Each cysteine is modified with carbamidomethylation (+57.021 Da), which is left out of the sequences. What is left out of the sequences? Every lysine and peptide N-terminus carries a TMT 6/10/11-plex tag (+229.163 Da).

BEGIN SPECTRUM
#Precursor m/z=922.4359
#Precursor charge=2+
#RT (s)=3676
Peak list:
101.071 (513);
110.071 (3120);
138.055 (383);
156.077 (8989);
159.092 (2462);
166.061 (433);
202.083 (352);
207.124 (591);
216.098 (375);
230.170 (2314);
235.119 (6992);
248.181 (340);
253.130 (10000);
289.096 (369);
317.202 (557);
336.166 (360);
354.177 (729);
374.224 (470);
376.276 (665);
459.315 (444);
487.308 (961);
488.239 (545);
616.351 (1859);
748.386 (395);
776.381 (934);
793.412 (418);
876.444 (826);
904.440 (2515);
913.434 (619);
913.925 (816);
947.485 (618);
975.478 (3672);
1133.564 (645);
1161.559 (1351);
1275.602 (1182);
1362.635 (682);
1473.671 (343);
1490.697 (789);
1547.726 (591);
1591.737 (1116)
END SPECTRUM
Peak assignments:
156.077  y1 +H
253.130  y2 +P
354.177  y3 +T
317.202  b1 +S
374.224  b2 +G
487.308  b3 +L
616.351  b4 +E
776.381  b5 +C
904.440  b6 +Q
975.478  b7 +A
1161.559  b8 +W
1275.602  b9 +N
1362.635  b10 +S
1490.697  b11 +Q
1591.737  b12 +T
235.119  y2-H2O
336.166  y3-H2O
1473.671  b11-NH3
459.315  a3
748.386  a5
876.444  a6
947.485  a7
1133.564  a8
913.434  prec-H2O²⁺
913.925  prec-NH3²⁺
202.083  NS internal
216.098  SQ internal
289.096  CQ internal
101.071  immonium Q
110.071  immonium H
159.092  immonium W
230.170  whole tag
Candidate sequences: {"SGLECQAWNSQTPH": "99%"}
Formula: C75[13C]4H119N22[15N]O26S | Explained intensity: 94% | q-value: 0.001

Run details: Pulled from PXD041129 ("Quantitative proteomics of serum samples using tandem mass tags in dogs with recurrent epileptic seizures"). The origin of the sample is Canis lupus. The sample: material: serum. Enzymatic digestion was performed using trypsin. The data come from Q Exactive.